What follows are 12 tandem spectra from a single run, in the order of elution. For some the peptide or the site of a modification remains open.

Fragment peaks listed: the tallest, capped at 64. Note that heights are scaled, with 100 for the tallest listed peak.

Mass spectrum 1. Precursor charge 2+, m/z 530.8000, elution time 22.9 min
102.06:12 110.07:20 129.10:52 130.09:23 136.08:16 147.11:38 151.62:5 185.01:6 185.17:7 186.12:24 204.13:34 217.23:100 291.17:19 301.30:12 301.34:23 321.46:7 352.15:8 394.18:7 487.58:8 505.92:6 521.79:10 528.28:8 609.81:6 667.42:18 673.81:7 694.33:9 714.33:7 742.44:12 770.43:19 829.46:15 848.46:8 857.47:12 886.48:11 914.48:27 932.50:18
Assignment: VIRNIACSGK [0.99]
Precursor mass error: -0.4 ppm
Protein: Glycogen phosphorylase, brain form (Pygb, Q8CI94)
Labelled peaks: 147.11 (y1+ +K), 204.13 (y2+ +G), 291.17 (y3+ +S), 394.18 (y4+ +C), 667.42 (b6+), 770.43 (b7+ +C), 857.47 (b8+ +S), 914.48 (b9+ +G), 129.10 (y1-H2O+), 130.09 (y1-NH3+), 186.12 (y2-H2O+), 185.17 (a2+), 742.44 (a7+), 521.79 (precursor-H2O++)

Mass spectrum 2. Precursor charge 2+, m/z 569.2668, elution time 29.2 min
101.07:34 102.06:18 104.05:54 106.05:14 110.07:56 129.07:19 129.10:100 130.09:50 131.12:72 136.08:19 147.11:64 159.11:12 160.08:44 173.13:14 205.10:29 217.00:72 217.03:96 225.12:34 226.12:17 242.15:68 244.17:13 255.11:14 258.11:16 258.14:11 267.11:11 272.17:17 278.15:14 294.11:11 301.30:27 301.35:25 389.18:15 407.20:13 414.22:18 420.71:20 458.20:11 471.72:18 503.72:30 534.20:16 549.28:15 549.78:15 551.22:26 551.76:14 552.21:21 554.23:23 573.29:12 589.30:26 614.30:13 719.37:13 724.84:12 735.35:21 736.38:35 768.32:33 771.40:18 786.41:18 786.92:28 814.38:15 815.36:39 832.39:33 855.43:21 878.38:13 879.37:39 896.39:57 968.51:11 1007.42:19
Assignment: LQQDVM(+15.99)EMK [0.99]
Precursor mass error: -1.3 ppm
Protein: Kinesin-like protein KIF21A (Kif21a, Q9QXL2)
Labelled peaks: 147.11 (y1+ +K), 278.15 (y2+ +M), 407.20 (y3+ +E), 554.23 (y4+ +M(+15.99)), 768.32 (y6+ +DV), 896.39 (y7+ +Q), 242.15 (b2+ +LQ), 129.10 (y1-H2O+), 130.09 (y1-NH3+), 389.18 (y3-H2O+), 589.30 (y5-CH4SO+), 832.39 (y7-CH4SO+), 878.38 (y7-H2O+), 1007.42 (y8-NH3+), 503.72 (y8-H2O++), 225.12 (b2-NH3+), 101.07 (Imm-Q), 102.06 (Imm-E), 104.05 (Imm-M)

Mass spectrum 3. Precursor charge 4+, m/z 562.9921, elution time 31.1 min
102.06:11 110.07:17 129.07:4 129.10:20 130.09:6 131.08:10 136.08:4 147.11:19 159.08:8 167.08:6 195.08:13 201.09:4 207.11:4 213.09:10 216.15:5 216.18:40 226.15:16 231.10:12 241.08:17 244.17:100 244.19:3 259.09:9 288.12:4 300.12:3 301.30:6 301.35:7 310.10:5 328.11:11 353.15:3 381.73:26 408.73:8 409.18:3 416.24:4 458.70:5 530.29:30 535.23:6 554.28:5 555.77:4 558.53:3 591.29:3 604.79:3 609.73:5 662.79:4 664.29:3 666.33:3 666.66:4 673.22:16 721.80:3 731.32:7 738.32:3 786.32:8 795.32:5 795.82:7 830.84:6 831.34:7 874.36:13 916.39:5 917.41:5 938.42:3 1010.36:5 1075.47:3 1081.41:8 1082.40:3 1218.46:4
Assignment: EESAEELHAAEHPDDTEDPK [0.90]
Precursor mass error: -0.5 ppm
Labelled peaks: 147.11 (y1+ +K), 244.17 (y2+ +P), 916.39 (y8+), 458.70 (y8++), 662.79 (y12++), 731.32 (y13++ +H), 664.29 (y18+++), 259.09 (b2+ +EE), 830.84 (b15++), 129.10 (y1-H2O+), 130.09 (y1-NH3+), 226.15 (y2-H2O+), 241.08 (b2-H2O+), 328.11 (b3-H2O+), 102.06 (a1+), 231.10 (a2+), 288.12 (int. ESA), 409.18 (int. HAAE), 110.07 (Imm-H), 831.34 (b15++ isotope)

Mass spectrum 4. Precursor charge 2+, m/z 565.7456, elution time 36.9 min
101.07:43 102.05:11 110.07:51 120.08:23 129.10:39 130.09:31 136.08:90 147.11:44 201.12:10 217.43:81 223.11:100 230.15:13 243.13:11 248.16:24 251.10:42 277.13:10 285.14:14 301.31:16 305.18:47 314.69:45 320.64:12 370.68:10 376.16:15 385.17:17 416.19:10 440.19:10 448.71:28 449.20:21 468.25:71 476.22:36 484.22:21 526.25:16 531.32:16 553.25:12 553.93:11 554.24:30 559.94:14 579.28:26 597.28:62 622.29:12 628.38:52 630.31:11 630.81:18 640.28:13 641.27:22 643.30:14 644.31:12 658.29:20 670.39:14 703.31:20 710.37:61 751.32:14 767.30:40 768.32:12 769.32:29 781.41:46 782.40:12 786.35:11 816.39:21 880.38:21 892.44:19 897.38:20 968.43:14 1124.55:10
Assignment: SYLSGM(+15.99)PECK [0.90]
Precursor mass error: -1.5 ppm
Protein: AP-2 complex subunit mu (Ap2m1, P84091)
Labelled peaks: 147.11 (y1+ +K), 476.22 (y4+ +PEC), 767.30 (y7+ +SGM(+15.99)), 251.10 (b2+ +SY), 129.10 (y1-H2O+), 130.09 (y1-NH3+), 703.31 (y7-CH4SO+), 816.39 (y8-CH4SO+), 223.11 (a2+), 102.05 (Imm-E), 136.08 (Imm-Y)
Probably mixed in: QGTFHSQQALEYGTK (3+, m/z 565.61): 248.16 (y2+), 305.18 (y3+), 468.25 (y4+), 597.28 (y5+), 658.29 (b6+), 710.37 (y6+), 781.41 (y7+), 786.35 (b7+), 1124.55 (y10+)

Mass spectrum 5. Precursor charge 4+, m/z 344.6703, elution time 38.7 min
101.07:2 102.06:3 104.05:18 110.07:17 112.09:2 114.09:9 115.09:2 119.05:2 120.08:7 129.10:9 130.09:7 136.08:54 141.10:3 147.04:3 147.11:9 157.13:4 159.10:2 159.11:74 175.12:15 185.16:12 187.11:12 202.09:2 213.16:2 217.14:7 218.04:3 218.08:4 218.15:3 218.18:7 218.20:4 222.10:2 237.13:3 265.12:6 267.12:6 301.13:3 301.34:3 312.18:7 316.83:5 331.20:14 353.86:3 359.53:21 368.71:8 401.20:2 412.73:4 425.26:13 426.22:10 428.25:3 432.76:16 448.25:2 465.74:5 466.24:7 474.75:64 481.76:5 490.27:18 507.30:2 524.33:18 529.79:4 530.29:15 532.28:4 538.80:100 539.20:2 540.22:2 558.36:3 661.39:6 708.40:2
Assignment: MYEGAYHVLHR [0.99]
Precursor mass error: +1.3 ppm
Protein: Monoglyceride lipase (Mgll, O35678)
Labelled peaks: 175.12 (y1+ +R), 312.18 (y2+ +H), 425.26 (y3+ +L), 524.33 (y4+ +V), 661.39 (y5+ +H), 331.20 (y5++), 412.73 (y6++ +Y), 448.25 (y7++ +A), 507.30 (y4-NH3+), 532.28 (y9-H2O++), 267.12 (a2+), 102.06 (Imm-E), 104.05 (Imm-M), 110.07 (Imm-H), 112.09 (Imm-R-NH3), 136.08 (Imm-Y)

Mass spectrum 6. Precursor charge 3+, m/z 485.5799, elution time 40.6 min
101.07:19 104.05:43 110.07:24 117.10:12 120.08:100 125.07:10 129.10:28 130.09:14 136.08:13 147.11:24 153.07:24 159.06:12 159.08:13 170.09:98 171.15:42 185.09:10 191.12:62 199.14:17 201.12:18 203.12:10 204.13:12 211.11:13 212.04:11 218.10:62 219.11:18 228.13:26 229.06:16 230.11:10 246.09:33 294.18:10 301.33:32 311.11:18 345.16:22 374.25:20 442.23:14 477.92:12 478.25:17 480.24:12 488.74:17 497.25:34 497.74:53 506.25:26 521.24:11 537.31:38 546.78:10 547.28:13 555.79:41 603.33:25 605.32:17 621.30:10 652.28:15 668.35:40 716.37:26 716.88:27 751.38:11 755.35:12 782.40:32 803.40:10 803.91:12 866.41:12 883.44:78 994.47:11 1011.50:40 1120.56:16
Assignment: NMVVQTNMYARK [0.99]
Precursor mass error: +0.6 ppm
Protein: PiggyBac transposable element-derived protein 5 (Pgbd5, D3YZI9)
Labelled peaks: 147.11 (y1+ +K), 374.25 (y3+ +AR), 537.31 (y4+ +Y), 668.35 (y5+ +M), 782.40 (y6+ +N), 883.44 (y7+ +T), 442.23 (y7++), 1011.50 (y8+ +Q), 506.25 (y8++), 555.79 (y9++ +V), 605.32 (y10++ +V), 246.09 (b2+ +NM), 345.16 (b3+ +V), 129.10 (y1-H2O+), 130.09 (y1-NH3+), 866.41 (y7-NH3+), 994.47 (y8-NH3+), 497.25 (y8-H2O++), 497.74 (y8-NH3++), 546.78 (y9-H2O++), 229.06 (b2-NH3+), 218.10 (a2+), 171.15 (int. VV-CO), 199.14 (int. VV), 228.13 (int. VQ), 230.11 (int. QT), 101.07 (Imm-Q), 104.05 (Imm-M), 136.08 (Imm-Y), 547.28 (y9-H2O++ isotope)

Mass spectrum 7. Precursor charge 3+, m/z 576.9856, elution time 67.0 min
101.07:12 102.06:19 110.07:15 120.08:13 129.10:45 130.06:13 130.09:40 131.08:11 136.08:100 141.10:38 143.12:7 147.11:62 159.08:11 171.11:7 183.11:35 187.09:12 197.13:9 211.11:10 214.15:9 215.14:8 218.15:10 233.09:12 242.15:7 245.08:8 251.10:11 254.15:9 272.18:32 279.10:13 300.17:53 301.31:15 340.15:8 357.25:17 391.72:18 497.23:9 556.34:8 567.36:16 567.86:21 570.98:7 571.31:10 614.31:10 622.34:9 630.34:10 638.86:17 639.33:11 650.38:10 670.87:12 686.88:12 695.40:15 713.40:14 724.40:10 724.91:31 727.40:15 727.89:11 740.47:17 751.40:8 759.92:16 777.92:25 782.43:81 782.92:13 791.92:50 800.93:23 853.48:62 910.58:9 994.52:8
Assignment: (-17.03)-QVELYRNGQRLLEK [0.99]
Precursor mass error: +1.8 ppm
Protein: Cytoplasmic dynein 1 heavy chain 1 (Dync1h1, Q9JHU4)
Labelled peaks: 147.11 (y1+ +K), 638.86 (y10++), 695.40 (y11++ +L), 759.92 (y12++ +E), 211.11 (b2+ +(-17.03)-QV), 340.15 (b3+ +E), 614.31 (b10++), 670.87 (b11++ +L), 727.40 (b12++ +L), 791.92 (b13++ +E), 129.10 (y1-H2O+), 130.09 (y1-NH3+), 630.34 (y10-NH3++), 686.88 (y11-NH3++), 751.40 (y12-NH3++), 782.92 (b13-H2O++), 183.11 (a2+), 570.98 (precursor-H2O+++), 571.31 (precursor-NH3+++), 101.07 (Imm-Q), 102.06 (Imm-E), 136.08 (Imm-Y)

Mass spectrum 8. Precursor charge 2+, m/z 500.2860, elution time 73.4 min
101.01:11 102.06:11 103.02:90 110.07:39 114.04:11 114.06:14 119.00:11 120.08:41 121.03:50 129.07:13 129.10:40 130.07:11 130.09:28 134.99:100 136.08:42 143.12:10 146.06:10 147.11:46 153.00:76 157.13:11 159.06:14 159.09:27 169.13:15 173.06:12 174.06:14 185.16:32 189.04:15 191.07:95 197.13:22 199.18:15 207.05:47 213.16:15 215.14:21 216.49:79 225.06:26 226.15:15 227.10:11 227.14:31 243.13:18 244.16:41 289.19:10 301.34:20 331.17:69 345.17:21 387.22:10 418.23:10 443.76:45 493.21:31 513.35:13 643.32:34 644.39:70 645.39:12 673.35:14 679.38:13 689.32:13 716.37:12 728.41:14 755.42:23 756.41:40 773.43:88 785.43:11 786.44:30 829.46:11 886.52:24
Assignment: (+42.01)-ALEMRLPK [0.99]
Precursor mass error: -0.8 ppm
Protein: Exosome complex component RRP4 (Exosc2, Q8VBV3)
Labelled peaks: 147.11 (y1+ +K), 244.16 (y2+ +P), 513.35 (y4+ +RL), 644.39 (y5+ +M), 773.43 (y6+ +E), 387.22 (y6++), 886.52 (y7+ +L), 443.76 (y7++), 114.06 (b1+ +(+42.01)-A), 227.14 (b2+ +L), 643.32 (b5+ +EMR), 756.41 (b6+ +L), 129.10 (y1-H2O+), 130.09 (y1-NH3+), 226.15 (y2-H2O+), 755.42 (y6-H2O+), 418.23 (b7-H2O++), 728.41 (a6+), 102.06 (Imm-E)

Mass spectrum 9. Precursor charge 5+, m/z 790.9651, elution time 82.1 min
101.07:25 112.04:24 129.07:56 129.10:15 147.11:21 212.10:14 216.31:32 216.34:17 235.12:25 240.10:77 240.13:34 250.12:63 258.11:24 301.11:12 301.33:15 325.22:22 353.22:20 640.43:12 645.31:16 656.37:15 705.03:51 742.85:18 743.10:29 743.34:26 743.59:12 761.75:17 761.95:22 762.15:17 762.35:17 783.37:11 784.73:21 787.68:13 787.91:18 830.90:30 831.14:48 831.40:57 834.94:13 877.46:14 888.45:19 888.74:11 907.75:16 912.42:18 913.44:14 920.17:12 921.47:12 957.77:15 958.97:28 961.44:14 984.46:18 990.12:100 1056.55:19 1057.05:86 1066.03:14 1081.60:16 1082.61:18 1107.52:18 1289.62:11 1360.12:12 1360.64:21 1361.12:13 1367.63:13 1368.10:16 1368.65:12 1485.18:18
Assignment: (+42.01)-SQGDSNPAAIPHAAEDIQGDDRWMSQHNRFVLDCK [0.60]
Labelled peaks: 147.11 (y1+ +K), 250.12 (y2+ +C), 783.37 (y19+++), 1367.63 (y23++), 957.77 (y24+++ +H), 990.12 (y25+++ +P), 1107.52 (y29+++), 258.11 (b2+ +(+42.01)-SQ), 129.10 (y1-H2O+), 240.10 (b2-H2O+), 240.13 (int. PAA), 301.11 (int. QGD), 353.22 (int. PAAI), 101.07 (Imm-Q)

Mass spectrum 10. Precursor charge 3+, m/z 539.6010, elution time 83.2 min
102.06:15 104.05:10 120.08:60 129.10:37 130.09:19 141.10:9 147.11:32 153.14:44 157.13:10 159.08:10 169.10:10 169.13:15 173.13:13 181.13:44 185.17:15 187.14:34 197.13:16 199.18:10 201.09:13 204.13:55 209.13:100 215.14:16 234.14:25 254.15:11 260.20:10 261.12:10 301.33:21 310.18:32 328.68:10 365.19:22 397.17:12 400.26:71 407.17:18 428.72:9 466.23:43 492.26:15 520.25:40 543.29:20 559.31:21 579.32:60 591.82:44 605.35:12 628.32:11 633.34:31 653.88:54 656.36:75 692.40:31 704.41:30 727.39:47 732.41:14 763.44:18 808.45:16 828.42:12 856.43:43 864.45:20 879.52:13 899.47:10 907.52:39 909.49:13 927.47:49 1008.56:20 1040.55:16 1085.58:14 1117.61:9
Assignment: (+42.01)-AFCAPPAYLTHQQK [0.90]
Precursor mass error: -0.3 ppm
Protein: NADH dehydrogenase [ubiquinone] 1 beta subcomplex subunit 9 (Ndufb9, Q9CQJ8)
Labelled peaks: 147.11 (y1+ +K), 1085.58 (y9+), 543.29 (y9++), 591.82 (y10++ +P), 261.12 (b2+ +(+42.01)-AF), 129.10 (y1-H2O+), 130.09 (y1-NH3+), 899.47 (y7-H2O+), 120.08 (Imm-F)
Probably mixed in: VIRGWDEALLTMSK (3+, m/z 540.29): 234.14 (y2+), 365.19 (y3+), 466.23 (y4+), 579.32 (y5+), 692.40 (y6+), 727.39 (b6+), 763.44 (y7+), 856.43 (b7+), 927.47 (b8+), 1040.55 (b9+)

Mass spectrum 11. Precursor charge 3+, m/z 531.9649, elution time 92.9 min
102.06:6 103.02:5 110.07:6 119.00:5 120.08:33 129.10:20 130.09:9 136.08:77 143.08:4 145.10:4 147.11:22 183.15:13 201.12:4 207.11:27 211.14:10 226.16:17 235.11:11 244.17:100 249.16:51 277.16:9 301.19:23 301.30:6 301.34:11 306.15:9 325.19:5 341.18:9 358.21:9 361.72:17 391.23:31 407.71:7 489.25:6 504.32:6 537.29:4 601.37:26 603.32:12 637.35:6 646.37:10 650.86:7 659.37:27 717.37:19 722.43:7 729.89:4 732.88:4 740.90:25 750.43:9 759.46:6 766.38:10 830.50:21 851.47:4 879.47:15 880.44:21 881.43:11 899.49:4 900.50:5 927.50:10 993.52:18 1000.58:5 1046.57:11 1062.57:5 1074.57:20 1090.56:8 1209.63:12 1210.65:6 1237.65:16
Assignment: LYFRGLENPLFPK [0.99]
Precursor mass error: +0.9 ppm
Labelled peaks: 147.11 (y1+ +K), 244.17 (y2+ +P), 391.23 (y3+ +F), 504.32 (y4+ +L), 601.37 (y5+ +P), 301.19 (y5++), 358.21 (y6++ +N), 659.37 (y11++), 740.90 (y12++ +Y), 277.16 (b2+ +LY), 637.35 (b5+ +FRG), 750.43 (b6+ +L), 879.47 (b7+ +E), 993.52 (b8+ +N), 1090.56 (b9+ +P), 129.10 (y1-H2O+), 130.09 (y1-NH3+), 226.16 (y2-H2O+), 650.86 (y11-NH3++), 249.16 (a2+), 851.47 (a7+), 1062.57 (a9+), 183.15 (int. PL-CO), 211.14 (int. PL), 325.19 (int. NPL), 102.06 (Imm-E), 120.08 (Imm-F), 136.08 (Imm-Y)

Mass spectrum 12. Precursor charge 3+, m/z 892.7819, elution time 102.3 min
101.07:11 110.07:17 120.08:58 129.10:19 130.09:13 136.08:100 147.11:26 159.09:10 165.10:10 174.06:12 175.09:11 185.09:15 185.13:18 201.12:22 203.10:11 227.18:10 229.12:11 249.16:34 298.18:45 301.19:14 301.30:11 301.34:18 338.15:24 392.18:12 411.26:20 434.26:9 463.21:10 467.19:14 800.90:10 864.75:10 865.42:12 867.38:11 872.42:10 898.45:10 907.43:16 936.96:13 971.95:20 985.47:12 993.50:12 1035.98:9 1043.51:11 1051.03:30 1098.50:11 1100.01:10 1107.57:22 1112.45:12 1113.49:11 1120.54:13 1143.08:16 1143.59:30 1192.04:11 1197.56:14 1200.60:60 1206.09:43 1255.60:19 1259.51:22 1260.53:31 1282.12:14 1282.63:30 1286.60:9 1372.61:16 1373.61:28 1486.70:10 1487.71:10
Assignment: IYDALDITLIERGESFYQDRMK [0.90]
Precursor mass error: -1.0 ppm
Protein: Arginine--tRNA ligase, cytoplasmic (Rars1, Q9D0I9)
Labelled peaks: 147.11 (y1+ +K), 434.26 (y3+ +RM), 936.96 (y15++), 993.50 (y16++ +I), 1051.03 (y17++ +D), 1107.57 (y18++ +L), 1143.08 (y19++ +A), 1200.60 (y20++ +D), 1282.12 (y21++ +Y), 392.18 (b3+ +IYD), 463.21 (b4+ +A), 129.10 (y1-H2O+), 130.09 (y1-NH3+), 249.16 (a2+), 101.07 (Imm-Q), 120.08 (Imm-F), 136.08 (Imm-Y), 1143.59 (y19++ isotope), 1282.63 (y21++ isotope)

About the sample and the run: Species: Mus musculus. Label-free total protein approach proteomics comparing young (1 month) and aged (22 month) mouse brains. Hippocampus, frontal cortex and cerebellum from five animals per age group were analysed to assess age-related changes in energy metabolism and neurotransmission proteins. The sample: strain: C57BL/10J; extract: SDS lysate, MED FASP LysC and trypsin digest. Protein cleavage by trypsin. MS/MS on Q Exactive HF, fragmentation by HCD.